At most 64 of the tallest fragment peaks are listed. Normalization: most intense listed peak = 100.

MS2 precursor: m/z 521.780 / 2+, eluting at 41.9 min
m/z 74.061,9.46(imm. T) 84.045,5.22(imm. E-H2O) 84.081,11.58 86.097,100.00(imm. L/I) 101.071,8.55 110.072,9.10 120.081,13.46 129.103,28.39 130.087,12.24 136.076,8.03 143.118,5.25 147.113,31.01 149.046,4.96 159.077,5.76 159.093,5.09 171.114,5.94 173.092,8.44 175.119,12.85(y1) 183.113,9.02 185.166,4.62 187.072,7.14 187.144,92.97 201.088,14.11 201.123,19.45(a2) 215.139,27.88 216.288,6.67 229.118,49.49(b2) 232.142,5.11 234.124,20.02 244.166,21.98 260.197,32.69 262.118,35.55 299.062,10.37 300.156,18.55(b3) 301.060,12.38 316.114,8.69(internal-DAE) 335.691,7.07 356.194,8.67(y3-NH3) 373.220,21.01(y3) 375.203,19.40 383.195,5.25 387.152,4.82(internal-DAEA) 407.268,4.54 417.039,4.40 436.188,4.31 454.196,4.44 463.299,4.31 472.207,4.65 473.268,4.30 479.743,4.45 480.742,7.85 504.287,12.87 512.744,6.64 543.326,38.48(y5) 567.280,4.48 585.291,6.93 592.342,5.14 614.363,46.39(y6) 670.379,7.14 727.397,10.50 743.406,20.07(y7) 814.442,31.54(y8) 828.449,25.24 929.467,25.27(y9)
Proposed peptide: IDAEAGLPTR 99%
PTMs: none
Cleavages seen: 7 of 9
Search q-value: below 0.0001
Protein match: fructose-bisphosphate aldolase (FBA1, D7G0N7)
Position in protein: 159-168
Taxon: Ectocarpus siliculosus
Residues the ladder does not order: G6-L7, P8-T9

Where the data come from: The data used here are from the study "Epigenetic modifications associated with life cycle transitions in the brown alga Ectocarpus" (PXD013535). The biological material was derived from Ectocarpus siliculosus. Recorded for this sample: strain: Ec32; material: histones from isolated nuclei; extract: acid-extracted histones, SDS-PAGE gel band, protease digest. The sample was digested using trypsin. The instrument was Q Exactive HF-X, and the fragmentation method was HCD.